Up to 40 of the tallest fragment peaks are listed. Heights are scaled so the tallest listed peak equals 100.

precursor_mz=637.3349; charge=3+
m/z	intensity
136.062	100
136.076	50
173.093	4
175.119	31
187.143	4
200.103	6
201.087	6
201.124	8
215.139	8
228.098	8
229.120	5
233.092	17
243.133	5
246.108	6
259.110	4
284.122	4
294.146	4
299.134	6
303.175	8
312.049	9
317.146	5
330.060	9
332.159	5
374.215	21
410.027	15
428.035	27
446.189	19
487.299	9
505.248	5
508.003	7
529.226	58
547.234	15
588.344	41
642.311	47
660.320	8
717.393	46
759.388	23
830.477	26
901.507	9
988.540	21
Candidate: (cam)-STAETIVYSALETLAQR
Confidence in the match: leaning
Measured neutral mass: 1908.983 Da
Marked peaks:
  175.119 y1 +R
  303.175 y2 +Q
  374.215 y3 +A
  487.299 y4 +L
  588.344 y5 +T
  717.393 y6 +E
  830.477 y7 +L
  901.507 y8 +A
  988.540 y9 +S
  246.108 b2 +(cam)-ST
  317.146 b3 +A
  446.189 b4 +E
  547.234 b5 +T
  660.320 b6 +I
  759.388 b7 +V
  228.098 b2-H2O
  299.134 b3-H2O
  529.226 b5-H2O
  642.311 b6-H2O
  173.093 internal TA
  187.143 internal TI-CO
  200.103 internal AQ
  201.087 internal AE
  215.139 internal TI
  243.133 internal LE
  136.076 Imm-Y

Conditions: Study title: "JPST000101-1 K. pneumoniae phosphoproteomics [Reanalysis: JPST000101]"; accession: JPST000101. The analysed material came from Klebsiella pneumoniae. Phosphoproteomics of bacteria using a phosphopeptide enrichment protocol designed to identify over 1000 phosphopeptides from a single bacterial sample, used to define serine/threonine phosphorylation motifs. Conditions of this sample: extract: phosphopeptide enrichment. Proteins were digested with trypsin. Data acquired on TripleTOF 5600.